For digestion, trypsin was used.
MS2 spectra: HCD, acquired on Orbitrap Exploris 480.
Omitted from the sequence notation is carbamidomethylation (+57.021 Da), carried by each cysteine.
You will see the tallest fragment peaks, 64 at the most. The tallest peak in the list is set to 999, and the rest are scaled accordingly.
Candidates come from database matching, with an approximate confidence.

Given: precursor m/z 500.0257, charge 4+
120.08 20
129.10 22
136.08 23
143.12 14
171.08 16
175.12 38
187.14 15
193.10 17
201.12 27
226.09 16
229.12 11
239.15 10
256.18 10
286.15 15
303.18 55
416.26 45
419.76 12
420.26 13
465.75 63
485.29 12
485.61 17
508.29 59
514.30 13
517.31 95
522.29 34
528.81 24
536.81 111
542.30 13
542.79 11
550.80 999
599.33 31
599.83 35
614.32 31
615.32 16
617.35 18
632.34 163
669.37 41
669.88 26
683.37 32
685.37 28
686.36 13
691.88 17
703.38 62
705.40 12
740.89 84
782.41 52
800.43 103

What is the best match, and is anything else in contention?
1. VRAENRFGIGPPADTIQR, confident

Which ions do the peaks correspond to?
175.12 is y1+ | 303.18 is y2+ | 416.26 is y3+ | 517.31 is y4+ | 632.34 is y5+ | 703.38 is y6+ | 800.43 is y7+ | 256.18 is b2+ | 465.75 is b8++ | 522.29 is b9++ | 550.80 is b10++ | 599.33 is b11++ | 683.37 is b13++ | 740.89 is b14++ | 286.15 is y2-NH3+ | 614.32 is y5-H2O+ | 615.32 is y5-NH3+ | 685.37 is y6-H2O+ | 782.41 is y7-H2O+ | 239.15 is b2-NH3+ | 120.08 is imm. F | 599.83 is b11++ isotope

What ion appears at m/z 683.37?
The ion observed at m/z 683.37 is b13++. It represents the first 13 residues (VRAENRFGIGPPA), charge 2+.